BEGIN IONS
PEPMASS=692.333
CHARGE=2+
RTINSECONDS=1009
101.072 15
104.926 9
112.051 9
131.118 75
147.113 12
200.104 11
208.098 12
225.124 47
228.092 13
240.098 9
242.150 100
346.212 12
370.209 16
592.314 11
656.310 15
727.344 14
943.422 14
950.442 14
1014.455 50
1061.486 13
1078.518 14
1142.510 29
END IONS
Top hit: IQQATDAYM(ox)AQK (near certain, 99%)
Intensity explained: 68% | Bond coverage: 7 of 11 | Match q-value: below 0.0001 | Source protein: Protein translocase subunit SecA (secA, A1B592) | Protein positions: 733-744 | Taxon: Paracoccus denitrificans | Neutral mass: 1382.651 Da | Order not fixed by the main ion series: I1-Q2, T5-D6, Y8-M9, A10-Q11
What each peak is:
147.113 y1
346.212 y3
656.310 y5
727.344 y6
943.422 y8
1014.455 y9
1142.510 y10
242.150 b2
370.209 b3
1078.518 y10-CH4SO
225.124 b2-NH3
200.104 internal QA
101.072 imm Q

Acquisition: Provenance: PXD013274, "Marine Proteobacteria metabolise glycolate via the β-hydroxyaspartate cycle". Sample organism: Paracoccus denitrificans PD1222. Sample details: strain: PD1222; material: cells; time: mid-exponential phase; extract: SDS lysate, tryptic peptides (SP3). The digest was prepared with trypsin. The peptides were measured on Q Exactive.